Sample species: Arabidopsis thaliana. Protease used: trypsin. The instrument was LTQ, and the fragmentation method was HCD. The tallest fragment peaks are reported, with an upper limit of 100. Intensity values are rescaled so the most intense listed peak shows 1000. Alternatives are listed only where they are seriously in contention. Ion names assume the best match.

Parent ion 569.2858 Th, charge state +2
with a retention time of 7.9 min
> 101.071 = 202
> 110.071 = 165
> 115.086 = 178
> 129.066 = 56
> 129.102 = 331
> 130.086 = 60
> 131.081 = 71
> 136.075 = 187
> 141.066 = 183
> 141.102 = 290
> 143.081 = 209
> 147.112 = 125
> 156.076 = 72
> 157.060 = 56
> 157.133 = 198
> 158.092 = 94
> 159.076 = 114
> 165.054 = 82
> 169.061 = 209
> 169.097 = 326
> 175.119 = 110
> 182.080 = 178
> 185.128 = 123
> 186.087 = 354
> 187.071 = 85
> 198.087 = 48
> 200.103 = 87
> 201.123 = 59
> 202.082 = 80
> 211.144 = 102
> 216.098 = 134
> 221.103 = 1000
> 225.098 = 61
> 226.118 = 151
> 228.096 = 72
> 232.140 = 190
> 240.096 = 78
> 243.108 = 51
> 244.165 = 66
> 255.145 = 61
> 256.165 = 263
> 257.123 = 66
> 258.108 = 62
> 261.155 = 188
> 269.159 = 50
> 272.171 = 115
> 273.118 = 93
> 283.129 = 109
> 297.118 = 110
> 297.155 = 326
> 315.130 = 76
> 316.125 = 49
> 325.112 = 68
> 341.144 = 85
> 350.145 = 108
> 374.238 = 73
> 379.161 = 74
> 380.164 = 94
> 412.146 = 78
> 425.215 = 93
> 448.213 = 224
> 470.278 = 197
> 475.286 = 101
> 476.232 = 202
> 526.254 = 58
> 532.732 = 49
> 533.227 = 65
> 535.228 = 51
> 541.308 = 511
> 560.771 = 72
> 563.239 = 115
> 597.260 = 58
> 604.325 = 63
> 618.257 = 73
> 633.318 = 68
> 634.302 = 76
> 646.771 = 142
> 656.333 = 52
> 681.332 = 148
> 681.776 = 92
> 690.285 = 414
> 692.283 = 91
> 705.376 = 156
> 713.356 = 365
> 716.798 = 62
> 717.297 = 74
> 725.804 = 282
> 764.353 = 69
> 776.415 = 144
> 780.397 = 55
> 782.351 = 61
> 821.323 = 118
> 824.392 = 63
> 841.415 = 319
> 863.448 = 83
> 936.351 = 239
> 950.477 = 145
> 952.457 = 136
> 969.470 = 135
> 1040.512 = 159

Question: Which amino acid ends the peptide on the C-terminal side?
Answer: Arginine (R).

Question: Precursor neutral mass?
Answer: The m/z less the proton mass (1.00728), all multiplied by 2, is 1136.557 Da.

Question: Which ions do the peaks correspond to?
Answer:
  175.119 y1
  272.171 y2
  541.308 y5
  656.333 y6
  713.356 y7
  841.415 y8
  969.470 y9
  1040.512 y10
  169.097 b2
  297.155 b3
  425.215 b4
  597.260 b6
  158.092 y1-NH3
  255.145 y2-NH3
  824.392 y8-NH3
  476.232 y9-H2O(2+)
  141.102 a2
  269.159 a3
  560.771 p-NH3(2+)
  341.144 int. GDAP
  101.071 Q immonium

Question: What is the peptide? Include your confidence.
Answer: PAQQGDAPTPR
Certainty: 99%

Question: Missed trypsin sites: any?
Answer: No, none.

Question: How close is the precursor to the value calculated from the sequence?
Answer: We calculate m/z 569.2860, so the error is -0.3 ppm.

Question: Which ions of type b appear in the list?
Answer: b2, b3, b4 and b6.

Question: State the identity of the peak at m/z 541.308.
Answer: The peak at m/z 541.308 is assigned to y5, which represents the last 5 residues (APTPR), charge 1+.